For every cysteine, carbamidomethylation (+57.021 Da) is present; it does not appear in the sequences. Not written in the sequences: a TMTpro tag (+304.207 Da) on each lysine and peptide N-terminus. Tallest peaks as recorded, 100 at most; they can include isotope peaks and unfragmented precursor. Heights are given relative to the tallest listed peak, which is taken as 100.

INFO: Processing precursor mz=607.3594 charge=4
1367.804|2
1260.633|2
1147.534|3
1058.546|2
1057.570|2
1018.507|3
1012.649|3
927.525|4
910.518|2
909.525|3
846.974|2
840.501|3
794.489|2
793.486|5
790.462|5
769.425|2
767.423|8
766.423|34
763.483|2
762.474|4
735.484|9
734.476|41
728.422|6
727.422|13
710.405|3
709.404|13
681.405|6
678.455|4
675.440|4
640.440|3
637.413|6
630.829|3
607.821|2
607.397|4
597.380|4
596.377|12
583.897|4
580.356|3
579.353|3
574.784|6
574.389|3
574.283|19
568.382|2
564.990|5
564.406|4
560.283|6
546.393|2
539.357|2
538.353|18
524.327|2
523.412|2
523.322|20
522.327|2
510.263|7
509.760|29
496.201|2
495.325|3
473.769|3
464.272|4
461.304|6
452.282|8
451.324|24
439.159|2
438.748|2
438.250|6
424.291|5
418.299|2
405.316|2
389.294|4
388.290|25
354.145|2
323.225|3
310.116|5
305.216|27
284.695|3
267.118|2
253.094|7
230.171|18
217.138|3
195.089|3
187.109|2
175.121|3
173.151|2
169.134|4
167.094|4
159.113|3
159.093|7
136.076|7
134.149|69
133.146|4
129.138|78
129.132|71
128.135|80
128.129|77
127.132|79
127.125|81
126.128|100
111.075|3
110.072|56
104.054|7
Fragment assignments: 110.072 is Imm-H; 111.075 is Imm-H isotope; 126.128 is tag reporter; 127.125 is tag reporter; 127.132 is tag reporter; 128.129 is tag reporter; 128.135 is tag reporter; 129.132 is tag reporter; 129.138 is tag reporter; 133.146 is tag reporter; 134.149 is tag reporter; 159.093 is Imm-W; 159.113 is int VS-CO; 167.094 is int GH-CO; 187.109 is int VS; 195.089 is int GH; 253.094 is int HD; 305.216 is tag ion; 310.116 is int GHD; 424.291 is a1; 439.159 is int GHDE; 451.324 is y1; 452.282 is b1; 495.325 is a2; 509.760 is b6++; 510.263 is b6++ isotope; 523.322 is b2; 524.327 is b2 isotope; 538.353 is y2; 539.357 is y2 isotope; 546.393 is int LK; 564.990 is b9+++; 574.283 is b7++; 574.784 is b7++ isotope; 583.897 is y5++; 630.829 is b8++; 637.413 is y3; 640.440 is y6++; 675.440 is int ELK; 681.405 is a3; 709.404 is b3; 710.405 is b3 isotope; 734.476 is y4; 735.484 is y4 isotope; 762.474 is y8++; 766.423 is b4; 767.423 is b4 isotope; 790.462 is int DELK; 846.974 is b9++; 1018.507 is b6; 1147.534 is b7; 1260.633 is b8
Call: FAWGHDELKPVSK
Certainty: 99%
Modified residues: only the fixed ones
Molecular formula: C95[13C]21H179N21[15N]6O28
Precursor mass error: +6.0 ppm
Backbone bonds with an ion: 12 of 12
Protein: Endoplasmic reticulum mannosyl-oligosaccharide 1,2-alpha-mannosidase (Man1b1, A2AJ15)
Position in protein: 226-238
Stretches of unproven order: none

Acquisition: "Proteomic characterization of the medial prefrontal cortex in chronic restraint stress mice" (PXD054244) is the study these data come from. The sample material stems from Mus musculus. Sample details: material: medial prefrontal cortex. Proteins were cut into peptides with trypsin. Measured on Orbitrap Fusion Lumos.